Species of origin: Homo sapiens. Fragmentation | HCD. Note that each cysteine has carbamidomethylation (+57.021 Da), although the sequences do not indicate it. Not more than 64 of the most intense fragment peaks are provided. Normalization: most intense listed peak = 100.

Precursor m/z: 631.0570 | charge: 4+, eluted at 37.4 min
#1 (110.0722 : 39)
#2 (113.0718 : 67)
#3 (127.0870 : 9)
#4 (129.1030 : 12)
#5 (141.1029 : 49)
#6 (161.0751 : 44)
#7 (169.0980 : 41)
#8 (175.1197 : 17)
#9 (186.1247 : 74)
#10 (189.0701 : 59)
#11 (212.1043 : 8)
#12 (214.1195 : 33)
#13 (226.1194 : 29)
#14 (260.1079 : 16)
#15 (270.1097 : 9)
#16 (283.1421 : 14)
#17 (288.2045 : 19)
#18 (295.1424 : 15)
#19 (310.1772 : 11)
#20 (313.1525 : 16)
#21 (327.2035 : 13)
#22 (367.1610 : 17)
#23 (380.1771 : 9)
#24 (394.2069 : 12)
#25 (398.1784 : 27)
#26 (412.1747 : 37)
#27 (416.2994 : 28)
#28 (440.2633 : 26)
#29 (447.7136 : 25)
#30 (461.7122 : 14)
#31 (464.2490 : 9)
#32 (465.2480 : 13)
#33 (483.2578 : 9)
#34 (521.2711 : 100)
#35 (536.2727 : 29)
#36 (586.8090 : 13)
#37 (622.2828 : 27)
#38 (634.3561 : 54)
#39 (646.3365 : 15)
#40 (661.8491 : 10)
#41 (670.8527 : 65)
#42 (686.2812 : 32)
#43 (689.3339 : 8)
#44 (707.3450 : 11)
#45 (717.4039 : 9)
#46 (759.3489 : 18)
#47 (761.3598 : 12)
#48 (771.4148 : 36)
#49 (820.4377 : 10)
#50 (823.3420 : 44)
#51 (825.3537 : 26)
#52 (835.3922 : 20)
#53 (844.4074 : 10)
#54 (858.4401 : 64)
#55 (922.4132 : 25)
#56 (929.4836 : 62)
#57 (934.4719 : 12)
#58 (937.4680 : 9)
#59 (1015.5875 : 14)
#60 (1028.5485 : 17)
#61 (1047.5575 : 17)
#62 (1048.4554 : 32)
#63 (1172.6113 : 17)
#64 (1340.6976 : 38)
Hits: {"GMAPPGDTAM[Oxidation]HVPAGSVASHLGTTSR": "90%"}
Modified residues: oxidation on M10
Elemental formula: C104H169N33O36S2
Monoisotopic mass: 2520.1849 Da
Matched intensity: 50%
Backbone bonds with an ion: 12 of 25
Species: Homo sapiens
Observed mass: 2520.199 Da
Order not fixed by the main ion series: G1-M2, P4-V12, P13-A14, G15-S16, T23-S25
Ion assignments:
| m/z | ion |
|---|---|
| 110.0722 | H immonium |
| 141.1029 | int(AP-CO) |
| 161.0751 | a2 |
| 169.0980 | int(AP) |
| 175.1197 | y1 |
| 189.0701 | b2 |
| 226.1194 | int(PAG) |
| 260.1079 | b3 |
| 270.1097 | int(PGD) |
| 313.1525 | int(PAGS) |
| 367.1610 | int(PPGD) |
| 464.2490 | y4 |
| 465.2480 | y9++ |
| 483.2578 | int(PAGSVA) |
| 521.2711 | y5 |
| 586.8090 | y12++ |
| 634.3561 | y6 |
| 661.8491 | y14-H2O++ |
| 670.8527 | y14++ |
| 771.4148 | y7 |
| 858.4401 | y8 |
| 929.4836 | y9 |
| 1028.5485 | y10 |
| 1172.6113 | y12 |
| 1340.6976 | y14 |